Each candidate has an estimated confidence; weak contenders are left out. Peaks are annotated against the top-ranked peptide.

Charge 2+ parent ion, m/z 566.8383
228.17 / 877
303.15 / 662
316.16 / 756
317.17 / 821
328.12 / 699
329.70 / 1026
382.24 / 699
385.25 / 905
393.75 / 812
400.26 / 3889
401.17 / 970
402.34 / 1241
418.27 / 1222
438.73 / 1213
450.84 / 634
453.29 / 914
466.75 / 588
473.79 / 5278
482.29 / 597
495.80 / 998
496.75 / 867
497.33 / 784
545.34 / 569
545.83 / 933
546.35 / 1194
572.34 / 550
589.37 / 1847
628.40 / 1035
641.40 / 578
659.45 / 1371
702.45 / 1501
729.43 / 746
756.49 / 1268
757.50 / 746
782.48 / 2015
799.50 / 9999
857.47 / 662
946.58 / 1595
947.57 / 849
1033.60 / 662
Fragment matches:
y(4) 418.27
y(5) 589.37
y(6) 702.45
y(7) 799.50
y(7)²⁺ 400.26
y(8) 946.58
y(8)²⁺ 473.79
y(9) 1033.60
y(5)-NH3 572.34
y(7)-NH3 782.48
b(3)-H2O 316.16
Candidate: VSFPLK[Carbamyl]LTGK [fairly confident]
Mods: carbamylation on K6 | Elemental formula: C53H89N13O14 | Theoretical neutral mass: 1131.6652 Da | Share of listed intensity explained: 54% | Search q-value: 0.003 | Order taken from the database: L7-K10

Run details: Peptides were produced with trypsin as the protease. Acquired on maXis.